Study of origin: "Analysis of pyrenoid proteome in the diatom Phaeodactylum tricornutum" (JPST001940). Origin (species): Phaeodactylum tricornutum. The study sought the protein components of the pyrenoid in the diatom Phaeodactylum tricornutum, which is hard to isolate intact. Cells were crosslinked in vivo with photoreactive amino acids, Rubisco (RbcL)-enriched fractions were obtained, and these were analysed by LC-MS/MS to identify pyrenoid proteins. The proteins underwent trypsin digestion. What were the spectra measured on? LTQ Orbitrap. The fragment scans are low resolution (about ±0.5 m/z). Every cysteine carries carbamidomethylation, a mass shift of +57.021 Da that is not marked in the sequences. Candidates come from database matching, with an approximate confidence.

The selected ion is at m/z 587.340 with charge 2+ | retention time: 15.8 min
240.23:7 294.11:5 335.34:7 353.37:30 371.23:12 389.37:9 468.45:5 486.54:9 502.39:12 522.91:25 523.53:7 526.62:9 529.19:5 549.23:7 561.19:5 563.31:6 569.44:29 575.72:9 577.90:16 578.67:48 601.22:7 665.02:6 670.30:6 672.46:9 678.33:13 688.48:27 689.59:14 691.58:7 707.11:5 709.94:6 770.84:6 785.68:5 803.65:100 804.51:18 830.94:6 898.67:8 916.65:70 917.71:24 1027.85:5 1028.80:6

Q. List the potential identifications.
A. (+42.01)-SKLDSVLLEK (confident)

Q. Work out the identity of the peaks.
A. [(389.37, "y3"), (502.39, "y4"), (688.48, "y6"), (803.65, "y7"), (916.65, "y8"), (522.91, "y9(2+)"), (371.23, "b3"), (486.54, "b4"), (672.46, "b6"), (240.23, "b2-H2O"), (353.37, "b3-H2O"), (468.45, "b4-H2O"), (578.67, "parent-H2O(2+)"), (689.59, "y6 M+1"), (804.51, "y7 M+1"), (917.71, "y8 M+1")]

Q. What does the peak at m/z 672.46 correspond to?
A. The ion b6 accounts for m/z 672.46: the first 6 residues (SKLDSV), charge 1+.

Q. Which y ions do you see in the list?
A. y3, y4, y6, y7, y8 and y9.